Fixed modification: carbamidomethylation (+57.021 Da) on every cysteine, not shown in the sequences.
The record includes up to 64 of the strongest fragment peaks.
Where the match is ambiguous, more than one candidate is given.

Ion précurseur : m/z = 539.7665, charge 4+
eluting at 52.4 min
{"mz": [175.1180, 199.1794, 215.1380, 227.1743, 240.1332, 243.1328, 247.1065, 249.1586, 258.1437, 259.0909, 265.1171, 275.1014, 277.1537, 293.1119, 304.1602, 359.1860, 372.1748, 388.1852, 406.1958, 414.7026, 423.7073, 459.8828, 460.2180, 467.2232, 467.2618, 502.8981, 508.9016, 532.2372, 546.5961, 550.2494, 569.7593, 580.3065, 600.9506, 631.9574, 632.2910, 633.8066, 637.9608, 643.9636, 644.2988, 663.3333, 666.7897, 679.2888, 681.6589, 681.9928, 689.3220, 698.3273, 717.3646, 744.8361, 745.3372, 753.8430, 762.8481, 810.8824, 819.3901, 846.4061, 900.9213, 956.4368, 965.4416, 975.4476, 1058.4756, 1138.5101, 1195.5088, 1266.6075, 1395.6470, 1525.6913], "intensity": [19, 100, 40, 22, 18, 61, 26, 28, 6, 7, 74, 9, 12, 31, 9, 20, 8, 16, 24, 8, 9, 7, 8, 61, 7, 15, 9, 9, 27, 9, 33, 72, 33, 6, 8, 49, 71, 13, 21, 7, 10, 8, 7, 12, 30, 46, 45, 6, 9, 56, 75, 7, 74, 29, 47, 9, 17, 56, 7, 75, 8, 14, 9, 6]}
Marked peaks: 175.1180 y1 | 304.1602 y2 | 467.2232 y3 | 580.3065 y4 | 717.3646 y5 | 359.1860 y5^2+ | 846.4061 y6 | 423.7073 y6^2+ | 975.4476 y7 | 1138.5101 y8 | 569.7593 y8^2+ | 1266.6075 y9 | 633.8066 y9^2+ | 1395.6470 y10 | 698.3273 y10^2+ | 762.8481 y11^2+ | 508.9016 y11^3+ | 819.3901 y12^2+ | 546.5961 y12^3+ | 900.9213 y13^2+ | 600.9506 y13^3+ | 965.4416 y14^2+ | 643.9636 y14^3+ | 681.6589 y15^3+ | 227.1743 b2 | 414.7026 y6-H2O^2+ | 689.3220 y10-H2O^2+ | 753.8430 y11-H2O^2+ | 810.8824 y12-NH3^2+ | 956.4368 y14-H2O^2+ | 199.1794 a2 | 215.1380 int LE-CO | 240.1332 int EK-H2O | 243.1328 int LE | 249.1586 int YL-CO | 258.1437 int EK | 259.0909 int EE | 265.1171 int EY-CO | 275.1014 int EY-H2O | 277.1537 int YL | 293.1119 int EY | 372.1748 int LEE | 388.1852 int LEY-H2O | 406.1958 int LEY | 550.2494 int EEKY | 644.2988 y14^3+ iso1 | 681.9928 y15^3+ iso1
ID: LLEYLEEKYEEHLYER
Estimated probability: 99%
Mods: none
Molecular formula: C99H146N22O32
Monoisotopic mass: 2155.0474 Da
Precursor error: -4.8 ppm
Share of listed intensity explained: 87%
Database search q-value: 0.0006
Protein: Glutathione S-transferase class-mu 26 kDa isozyme (P08515)
Location: 20-35
Protein's organism: Schistosoma japonicum
Precursor neutral mass: 2155.037 Da
Residues the ladder does not order: none

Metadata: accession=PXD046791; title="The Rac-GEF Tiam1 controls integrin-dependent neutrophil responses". The material is from Mus musculus. The peptides result from digestion with trypsin. Setup: Orbitrap Fusion Lumos, HCD.